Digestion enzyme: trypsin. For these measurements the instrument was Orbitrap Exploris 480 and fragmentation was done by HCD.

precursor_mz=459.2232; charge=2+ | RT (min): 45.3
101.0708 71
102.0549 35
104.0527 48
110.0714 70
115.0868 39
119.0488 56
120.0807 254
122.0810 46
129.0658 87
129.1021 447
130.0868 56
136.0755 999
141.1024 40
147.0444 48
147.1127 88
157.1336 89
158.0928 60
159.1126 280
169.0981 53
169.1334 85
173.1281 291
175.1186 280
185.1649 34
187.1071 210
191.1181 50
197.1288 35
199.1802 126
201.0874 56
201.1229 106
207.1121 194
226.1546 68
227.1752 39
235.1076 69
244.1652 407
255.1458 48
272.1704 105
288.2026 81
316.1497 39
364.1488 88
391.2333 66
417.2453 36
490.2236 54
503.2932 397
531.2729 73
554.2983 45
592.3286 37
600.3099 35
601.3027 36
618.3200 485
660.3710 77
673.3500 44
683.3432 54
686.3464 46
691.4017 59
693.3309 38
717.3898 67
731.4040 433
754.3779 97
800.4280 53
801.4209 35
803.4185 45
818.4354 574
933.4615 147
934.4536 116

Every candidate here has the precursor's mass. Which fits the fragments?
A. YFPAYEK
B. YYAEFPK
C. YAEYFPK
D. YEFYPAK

Candidate C.

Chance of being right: 0.99
Peaks accounted for:
y1+ +K: 147.1127
y2+ +P: 244.1652
y3+ +F: 391.2333
y4+ +Y: 554.2983
y5+ +E: 683.3432
y6+ +A: 754.3779
b2+ +YA: 235.1076
b3+ +E: 364.1488
y1-H2O+: 129.1021
y1-NH3+: 130.0868
y2-H2O+: 226.1546
a2+: 207.1121
Imm-E: 102.0549
Imm-F: 120.0807
Imm-Y: 136.0755
Probable co-eluting peptide: VSLDTNLR (2+, m/z 459.26): y1+ 175.1186, b2+ 187.1071, y2+ 288.2026, y4+ 503.2932, y5+ 618.3200, y6+ 731.4040, y7+ 818.4354